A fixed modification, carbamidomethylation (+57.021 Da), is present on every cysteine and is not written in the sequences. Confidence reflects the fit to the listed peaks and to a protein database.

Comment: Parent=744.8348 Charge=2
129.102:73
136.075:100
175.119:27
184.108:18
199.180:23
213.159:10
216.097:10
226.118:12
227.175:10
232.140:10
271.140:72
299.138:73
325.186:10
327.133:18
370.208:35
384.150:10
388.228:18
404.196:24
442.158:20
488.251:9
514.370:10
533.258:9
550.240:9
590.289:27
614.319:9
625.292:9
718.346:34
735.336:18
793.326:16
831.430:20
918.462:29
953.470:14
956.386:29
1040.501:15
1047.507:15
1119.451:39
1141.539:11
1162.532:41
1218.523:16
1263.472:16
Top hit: YYDESLQSDAAAR [almost certain, 99%]
Modified residues: none | Elemental formula: C63H93N17O25 | Precursor error: +1.5 ppm | Bonds covered: 8 of 12 | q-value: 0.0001 | Residues the ladder does not order: S8-D9
Peak annotations:
* 175.119 = y1
* 388.228 = y4
* 590.289 = y6
* 718.346 = y7
* 831.430 = y8
* 918.462 = y9
* 1047.507 = y10
* 1162.532 = y11
* 327.133 = b2
* 442.158 = b3
* 299.138 = a2
* 216.097 = int QS
* 136.075 = immonium Y

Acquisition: The sample was prepared from Arabidopsis thaliana. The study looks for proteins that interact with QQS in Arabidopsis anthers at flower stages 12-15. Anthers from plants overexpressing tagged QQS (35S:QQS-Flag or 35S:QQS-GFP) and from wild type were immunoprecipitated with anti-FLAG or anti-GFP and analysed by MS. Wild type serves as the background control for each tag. Sample conditions: material: anthers; time: flower stage 12-15; genotype: QQS overexpression (35S:QQS-GFP); extract: anti-GFP immunoprecipitation. Protease for the digest: trypsin. Fragmentation was carried out by HCD, with LTQ as the instrument.